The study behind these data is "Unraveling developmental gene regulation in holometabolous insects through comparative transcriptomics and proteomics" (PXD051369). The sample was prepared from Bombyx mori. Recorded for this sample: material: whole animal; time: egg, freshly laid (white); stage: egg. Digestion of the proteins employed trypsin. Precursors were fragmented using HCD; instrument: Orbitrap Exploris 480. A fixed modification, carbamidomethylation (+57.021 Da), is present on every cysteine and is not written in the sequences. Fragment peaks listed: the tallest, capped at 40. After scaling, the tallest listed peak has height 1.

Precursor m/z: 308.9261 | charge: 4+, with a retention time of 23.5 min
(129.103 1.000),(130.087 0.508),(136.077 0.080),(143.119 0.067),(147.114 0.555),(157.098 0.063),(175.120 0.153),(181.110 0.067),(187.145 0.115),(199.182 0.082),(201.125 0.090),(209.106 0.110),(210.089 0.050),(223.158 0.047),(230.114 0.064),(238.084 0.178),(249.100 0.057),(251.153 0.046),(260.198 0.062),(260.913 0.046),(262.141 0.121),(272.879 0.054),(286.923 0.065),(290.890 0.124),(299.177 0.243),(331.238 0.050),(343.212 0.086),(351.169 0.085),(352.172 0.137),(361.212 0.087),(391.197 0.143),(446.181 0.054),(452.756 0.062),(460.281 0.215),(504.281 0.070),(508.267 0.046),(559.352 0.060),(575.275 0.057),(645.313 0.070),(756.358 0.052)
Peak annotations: 147.114 = y1 +K, 260.198 = y2 +I, 331.238 = y3 +A, 460.281 = y4 +E, 559.352 = y5 +V, 452.756 = y8++ +HAH, 201.125 = b2 +VT, 129.103 = y1-H2O, 130.087 = y1-NH3, 508.267 = y9-NH3++
Proposed sequence: VTQHAHVEAIK
Reliability: 0.99
Lower-ranked matches: none found
Modified residues: none
Monoisotopic mass: 1231.6673 Da
Mass error: +6.5 ppm
Explained intensity: 50%
Backbone bonds with an ion: 7 of 10
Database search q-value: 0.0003
Order taken from the database: V1-T2, H4-H6